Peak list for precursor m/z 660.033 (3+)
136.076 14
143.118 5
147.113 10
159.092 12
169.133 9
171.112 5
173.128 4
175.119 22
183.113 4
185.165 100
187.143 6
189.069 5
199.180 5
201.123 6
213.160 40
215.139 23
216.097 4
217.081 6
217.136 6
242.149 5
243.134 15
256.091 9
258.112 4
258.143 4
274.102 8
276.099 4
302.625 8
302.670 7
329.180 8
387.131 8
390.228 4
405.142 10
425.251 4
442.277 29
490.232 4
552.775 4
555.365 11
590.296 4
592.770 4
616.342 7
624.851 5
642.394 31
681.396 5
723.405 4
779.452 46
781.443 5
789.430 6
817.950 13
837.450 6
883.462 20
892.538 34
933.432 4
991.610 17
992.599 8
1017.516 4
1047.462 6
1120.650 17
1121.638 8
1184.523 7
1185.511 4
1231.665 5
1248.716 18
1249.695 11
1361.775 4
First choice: VIMGSEIQEVLHSLPAVR (firm, 99%)
Mods: none; Elemental formula: C87H148N24O26S; Calculated monoisotopic mass: 1977.0717 Da; Bonds covered: 13 of 17; From protein: 26S proteasome non-ATPase regulatory subunit 6 (EmuJ_000960400, A0A068YI69); Residues: 242-259; Species: Echinococcus multilocularis; Precursor neutral mass: 1977.077 Da
Annotated peaks:
- a2, 185.165
- y7, 779.452
- b2, 213.160
- y8, 892.538
- y6, 642.394
- y4, 442.277
- int. EI-28, 215.139
- y1, 175.119
- y16^2, 883.462
- y11, 1248.716
- y9, 991.610
- y10, 1120.650
- int. EI, 243.134
- y15^2, 817.950
- y5, 555.365
- int. MGSE, 405.142
- int. GSE-18, 256.091
- int. GSE, 274.102
- y11-17^2, 616.342
- y14^2, 789.430
- int. SE, 217.081
- int. SL, 201.123
- y11^2, 624.851
- int. AV-28, 143.118
- y12^2, 681.396
- int. MG, 189.069
- y11-17, 1231.665
- int. IQ, 242.149
- int. AV, 171.112
- y12, 1361.775
- int. SL-18, 183.113
- y4-17, 425.251
- y7^2, 390.228
- int. MGS, 276.099
- int. SL-28, 173.128

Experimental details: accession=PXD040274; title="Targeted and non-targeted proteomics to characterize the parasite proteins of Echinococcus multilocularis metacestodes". Taxonomy: Echinococcus multilocularis. The study characterises the proteome of in vitro grown Echinococcus multilocularis metacestodes, comparing vesicle tissue, vesicle fluid and conditioned culture medium, plus vesicle fluid from infected mice, and uses targeted proteomics to follow uptake of HA-tagged antigen B subunits. The sample: material: metacestode vesicle tissue; method: nanoLC C18, Q Exactive, data-dependent label-free. Protease: trypsin. The spectra were recorded with HCD fragmentation.